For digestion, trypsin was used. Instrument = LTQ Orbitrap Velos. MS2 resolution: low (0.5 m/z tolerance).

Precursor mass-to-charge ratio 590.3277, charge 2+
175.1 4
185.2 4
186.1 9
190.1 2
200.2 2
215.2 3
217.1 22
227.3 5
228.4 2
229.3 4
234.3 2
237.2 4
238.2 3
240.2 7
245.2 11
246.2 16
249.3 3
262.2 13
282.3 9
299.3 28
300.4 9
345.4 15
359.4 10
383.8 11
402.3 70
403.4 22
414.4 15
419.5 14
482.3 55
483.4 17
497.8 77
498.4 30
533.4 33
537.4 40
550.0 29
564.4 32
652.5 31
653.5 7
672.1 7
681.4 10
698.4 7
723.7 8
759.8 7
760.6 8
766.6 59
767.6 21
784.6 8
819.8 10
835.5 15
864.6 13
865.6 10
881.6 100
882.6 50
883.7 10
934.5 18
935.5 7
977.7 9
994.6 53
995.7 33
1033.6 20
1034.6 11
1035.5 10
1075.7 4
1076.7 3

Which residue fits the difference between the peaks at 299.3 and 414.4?
A residue mass of 115.0, that of aspartate (D), matches the observed gap of 115.1.

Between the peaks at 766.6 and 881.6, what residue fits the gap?
Gap of 115.0 observed, consistent with residue mass 115.0 for aspartate (D).

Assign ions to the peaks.
246.2 = y2 +VK, 345.4 = y3 +V, 482.3 = y4 +H, 652.5 = y6 +GL, 766.6 = y7 +N, 383.8 = y7++, 881.6 = y8 +D, 994.6 = y9 +L, 497.8 = y9++, 533.4 = y10++ +A, 186.1 = b2 +NA, 299.3 = b3 +L, 414.4 = b4 +D, 698.4 = b7 +NGL, 835.5 = b8 +H, 934.5 = b9 +V, 1033.6 = b10 +V, 229.3 = y2-NH3, 864.6 = y8-NH3, 977.7 = y9-NH3, 282.3 = b3-NH3, 681.4 = b7-NH3, 483.4 = y4 isotope, 653.5 = y6 isotope, 767.6 = y7 isotope, 882.6 = y8 isotope, 935.5 = b9 isotope, 995.7 = y9 isotope, 1034.6 = b10 isotope

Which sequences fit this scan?
NALDNGLHVVK
Certainty: 99%

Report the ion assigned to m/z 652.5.
The identity of the m/z 652.5 peak is y6: the last 6 residues (GLHVVK), charge 1+.

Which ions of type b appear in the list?
b2, b3, b4, b7, b8, b9 and b10.

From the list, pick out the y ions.
y2, y3, y4, y6, y7, y8, y9 and y10.

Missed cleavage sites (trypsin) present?
None were missed.